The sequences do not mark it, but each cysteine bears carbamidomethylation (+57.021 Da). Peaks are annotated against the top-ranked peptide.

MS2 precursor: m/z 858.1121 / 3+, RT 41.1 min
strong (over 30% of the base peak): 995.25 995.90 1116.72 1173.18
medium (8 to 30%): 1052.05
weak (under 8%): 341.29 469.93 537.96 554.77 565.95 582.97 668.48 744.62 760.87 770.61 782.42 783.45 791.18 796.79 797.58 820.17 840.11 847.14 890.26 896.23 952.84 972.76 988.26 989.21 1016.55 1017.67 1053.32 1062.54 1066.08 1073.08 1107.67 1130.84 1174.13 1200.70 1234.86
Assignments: {"b4": 469.93, "b5": 582.97, "y22³⁺": 820.17, "y16²⁺": 890.26, "y18²⁺": 995.90, "y19²⁺": 1052.05, "y20²⁺": 1116.72, "y21²⁺": 1173.18}
Matches: {"NIIEIPLSDAEQEKMDLSANTLK": "90%"}
Modified residues: none
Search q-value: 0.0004
From protein: L-lactate dehydrogenase (ldh, A0A2T5IPC0)
Residues: 288-310

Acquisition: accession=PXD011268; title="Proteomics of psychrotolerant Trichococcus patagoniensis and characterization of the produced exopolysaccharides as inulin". The sample was taken from Trichococcus patagoniensis. Experimental condition: strain: DSM 18806T; material: cells; treatment: growth at 30 °C; extract: French press lysate, in-gel tryptic digest; fraction: gel slice c. enzyme=trypsin. Run on LTQ Orbitrap, fragmented with CID. Fragment m/z values are accurate only to about 0.5.